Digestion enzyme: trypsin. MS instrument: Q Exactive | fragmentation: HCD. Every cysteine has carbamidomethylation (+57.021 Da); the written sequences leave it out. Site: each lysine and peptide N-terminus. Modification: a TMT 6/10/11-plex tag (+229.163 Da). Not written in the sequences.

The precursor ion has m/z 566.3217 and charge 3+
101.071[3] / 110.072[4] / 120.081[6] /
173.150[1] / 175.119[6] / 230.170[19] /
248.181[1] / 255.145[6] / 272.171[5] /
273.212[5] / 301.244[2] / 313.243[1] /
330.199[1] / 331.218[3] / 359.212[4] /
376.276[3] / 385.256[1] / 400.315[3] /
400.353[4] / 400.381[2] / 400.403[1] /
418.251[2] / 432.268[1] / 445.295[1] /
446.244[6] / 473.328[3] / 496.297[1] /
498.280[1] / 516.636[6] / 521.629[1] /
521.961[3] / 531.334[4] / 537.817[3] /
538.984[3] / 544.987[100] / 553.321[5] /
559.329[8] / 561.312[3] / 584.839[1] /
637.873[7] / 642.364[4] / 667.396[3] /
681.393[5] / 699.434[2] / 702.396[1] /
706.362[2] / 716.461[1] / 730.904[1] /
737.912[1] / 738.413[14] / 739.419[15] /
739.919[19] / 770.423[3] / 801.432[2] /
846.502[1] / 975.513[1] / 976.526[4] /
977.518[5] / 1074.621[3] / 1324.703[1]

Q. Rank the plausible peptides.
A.
  ESLM[+15.9949]QFSKPR [near certain]

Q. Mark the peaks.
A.
101.071 immonium Q
120.081 immonium F
175.119 y1
230.170 cleaved tag
255.145 y2-NH3
272.171 y2
331.218 a1
359.212 b1
418.251 a2
432.268 y5++
446.244 b2
496.297 y6++
531.334 a3
544.987 precursor-CH4SO+++
559.329 b3
642.364 b4-CH4SO
699.434 y4-NH3
706.362 b4
716.461 y4
770.423 b5-CH4SO
846.502 y5-NH3
1074.621 y7-CH4SO

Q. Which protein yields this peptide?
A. Regulator of nonsense transcripts 1 (Upf1, A0A0U1RS25), residues 914 to 923.

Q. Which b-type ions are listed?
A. b1, b2, b3 and b4.